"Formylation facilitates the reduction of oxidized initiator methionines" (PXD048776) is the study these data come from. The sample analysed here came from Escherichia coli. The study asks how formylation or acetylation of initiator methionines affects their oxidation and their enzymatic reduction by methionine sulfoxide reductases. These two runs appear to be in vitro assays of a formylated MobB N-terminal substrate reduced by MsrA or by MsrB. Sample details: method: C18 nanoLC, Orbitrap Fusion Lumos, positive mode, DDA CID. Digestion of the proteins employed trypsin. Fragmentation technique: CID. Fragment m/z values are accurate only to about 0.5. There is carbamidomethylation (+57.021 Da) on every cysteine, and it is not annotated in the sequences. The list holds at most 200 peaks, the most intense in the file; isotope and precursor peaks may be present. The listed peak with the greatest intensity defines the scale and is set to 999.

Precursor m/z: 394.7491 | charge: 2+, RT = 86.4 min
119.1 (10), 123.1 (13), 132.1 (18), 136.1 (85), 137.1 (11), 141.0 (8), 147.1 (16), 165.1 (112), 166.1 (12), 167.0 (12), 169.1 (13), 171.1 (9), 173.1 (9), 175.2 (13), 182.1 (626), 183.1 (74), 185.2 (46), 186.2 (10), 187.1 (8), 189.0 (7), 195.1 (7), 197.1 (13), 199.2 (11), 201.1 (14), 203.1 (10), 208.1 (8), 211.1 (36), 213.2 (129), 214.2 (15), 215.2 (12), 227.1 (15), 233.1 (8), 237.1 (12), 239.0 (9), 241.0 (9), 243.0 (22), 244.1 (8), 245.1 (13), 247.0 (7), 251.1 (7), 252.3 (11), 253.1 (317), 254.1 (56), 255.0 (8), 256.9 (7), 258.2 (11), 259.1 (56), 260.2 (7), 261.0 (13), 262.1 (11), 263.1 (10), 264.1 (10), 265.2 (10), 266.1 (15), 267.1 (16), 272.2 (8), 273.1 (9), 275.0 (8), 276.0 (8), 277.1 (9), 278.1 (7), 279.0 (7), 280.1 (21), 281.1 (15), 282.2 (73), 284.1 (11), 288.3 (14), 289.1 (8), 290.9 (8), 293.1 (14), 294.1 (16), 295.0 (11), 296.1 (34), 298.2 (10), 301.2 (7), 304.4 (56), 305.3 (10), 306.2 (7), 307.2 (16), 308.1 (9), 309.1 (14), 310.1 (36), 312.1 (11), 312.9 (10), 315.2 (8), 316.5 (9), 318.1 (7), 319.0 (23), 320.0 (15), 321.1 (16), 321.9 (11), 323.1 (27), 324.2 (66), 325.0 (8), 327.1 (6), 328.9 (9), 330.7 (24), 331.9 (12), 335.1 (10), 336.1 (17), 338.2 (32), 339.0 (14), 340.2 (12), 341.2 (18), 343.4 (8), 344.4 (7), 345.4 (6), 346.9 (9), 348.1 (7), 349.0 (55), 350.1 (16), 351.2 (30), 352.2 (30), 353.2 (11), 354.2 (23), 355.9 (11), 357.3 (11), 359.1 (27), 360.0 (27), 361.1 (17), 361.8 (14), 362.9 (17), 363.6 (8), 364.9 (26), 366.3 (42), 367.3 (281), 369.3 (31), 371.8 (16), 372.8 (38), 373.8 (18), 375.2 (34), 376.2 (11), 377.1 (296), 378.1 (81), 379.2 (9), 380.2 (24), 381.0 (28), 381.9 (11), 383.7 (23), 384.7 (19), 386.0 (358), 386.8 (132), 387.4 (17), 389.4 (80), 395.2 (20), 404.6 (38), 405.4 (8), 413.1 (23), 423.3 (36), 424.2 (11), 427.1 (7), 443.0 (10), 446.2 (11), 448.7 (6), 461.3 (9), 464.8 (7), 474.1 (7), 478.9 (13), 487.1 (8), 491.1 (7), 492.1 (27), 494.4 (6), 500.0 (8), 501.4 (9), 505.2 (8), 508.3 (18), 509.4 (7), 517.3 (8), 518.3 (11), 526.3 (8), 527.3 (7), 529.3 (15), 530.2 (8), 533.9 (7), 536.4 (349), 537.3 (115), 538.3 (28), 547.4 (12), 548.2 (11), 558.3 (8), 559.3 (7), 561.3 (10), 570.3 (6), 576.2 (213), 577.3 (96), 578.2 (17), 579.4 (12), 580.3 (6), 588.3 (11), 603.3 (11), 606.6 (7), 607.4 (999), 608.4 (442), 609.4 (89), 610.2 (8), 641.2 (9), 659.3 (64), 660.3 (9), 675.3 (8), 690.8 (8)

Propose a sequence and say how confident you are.
IVPLIAY
Reliability: 95%
Also possible: nothing close

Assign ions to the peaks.
607.4 (b6), 182.1 (y1), 608.4 (b6 13C), 386.0 (parent-H2O(2+)), 536.4 (b5), 253.1 (y2), 576.2 (y5), 213.2 (b2), 537.3 (b5 13C), 165.1 (y1-NH3), 577.3 (y5 13C), 136.1 (imm Y), 282.2 (a3), 185.2 (a2), 366.3 (y3), 310.1 (b3), 423.3 (b4), 424.2 (b4 13C)